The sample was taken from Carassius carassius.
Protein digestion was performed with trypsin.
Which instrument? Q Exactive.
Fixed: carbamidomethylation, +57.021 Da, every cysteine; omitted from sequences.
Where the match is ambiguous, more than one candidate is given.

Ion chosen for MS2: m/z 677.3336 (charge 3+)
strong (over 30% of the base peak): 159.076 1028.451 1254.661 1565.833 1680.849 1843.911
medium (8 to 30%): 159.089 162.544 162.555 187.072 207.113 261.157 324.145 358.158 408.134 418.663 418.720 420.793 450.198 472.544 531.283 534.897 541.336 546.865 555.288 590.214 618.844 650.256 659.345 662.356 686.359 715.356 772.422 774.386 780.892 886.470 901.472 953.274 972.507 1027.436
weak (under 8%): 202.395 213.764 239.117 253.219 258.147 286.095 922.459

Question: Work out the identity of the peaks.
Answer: 159.076 (a2) | 187.072 (b2) | 261.157 (y2) | 358.158 (int DEL) | 531.283 (y5) | 555.288 (y10(2+)) | 659.345 (y6) | 662.356 (y12(2+)) | 772.422 (y7) | 901.472 (y8) | 922.459 (y16(2+)) | 972.507 (y9) | 1565.833 (y14) | 1680.849 (y15) | 1843.911 (y16)

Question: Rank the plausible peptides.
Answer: DAYDELLTHAEIQGNVNK (confidence 99%)

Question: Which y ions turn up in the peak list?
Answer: y2, y5, y6, y7, y8, y9, y10, y12, y14, y15 and y16.